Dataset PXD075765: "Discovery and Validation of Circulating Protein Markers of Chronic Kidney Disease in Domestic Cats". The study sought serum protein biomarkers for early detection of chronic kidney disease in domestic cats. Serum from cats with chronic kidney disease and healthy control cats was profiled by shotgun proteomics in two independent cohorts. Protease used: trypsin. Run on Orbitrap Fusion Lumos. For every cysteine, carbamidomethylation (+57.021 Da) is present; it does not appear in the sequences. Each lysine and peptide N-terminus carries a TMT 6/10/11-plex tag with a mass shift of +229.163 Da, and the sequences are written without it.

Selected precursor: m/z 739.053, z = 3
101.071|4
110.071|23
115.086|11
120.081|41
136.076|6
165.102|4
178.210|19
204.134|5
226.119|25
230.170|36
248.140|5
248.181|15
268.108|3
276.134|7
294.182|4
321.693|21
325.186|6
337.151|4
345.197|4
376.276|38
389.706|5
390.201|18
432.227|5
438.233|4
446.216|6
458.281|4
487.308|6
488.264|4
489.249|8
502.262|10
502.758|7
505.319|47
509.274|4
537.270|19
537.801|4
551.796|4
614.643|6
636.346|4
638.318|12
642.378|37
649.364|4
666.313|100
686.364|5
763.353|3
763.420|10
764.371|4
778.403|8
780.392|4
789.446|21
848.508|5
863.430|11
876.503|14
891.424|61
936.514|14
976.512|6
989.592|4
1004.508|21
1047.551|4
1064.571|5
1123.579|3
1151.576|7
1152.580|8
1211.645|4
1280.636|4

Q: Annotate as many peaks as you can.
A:
  101.071 Q immonium
  110.071 H immonium
  120.081 F immonium
  226.119 internal PQ
  230.170 tag ion
  248.140 internal FQ-CO
  276.134 internal FQ
  321.693 y3 2+
  376.276 y1
  390.201 b1
  487.308 y2-H2O
  505.319 y2
  509.274 a2
  537.270 b2
  638.318 a3
  642.378 y3
  666.313 b3
  789.446 y4
  863.430 a5
  891.424 b5
  936.514 y5
  976.512 a6
  1004.508 b6
  1047.551 y6-NH3
  1064.571 y6
  1123.579 a7
  1151.576 b7
  1152.580 b7 isotope
  1211.645 y7

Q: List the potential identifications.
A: CFEPQLFQFFHEK (confidence 0.99)

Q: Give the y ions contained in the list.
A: y1, y2, y3, y4, y5, y6 and y7.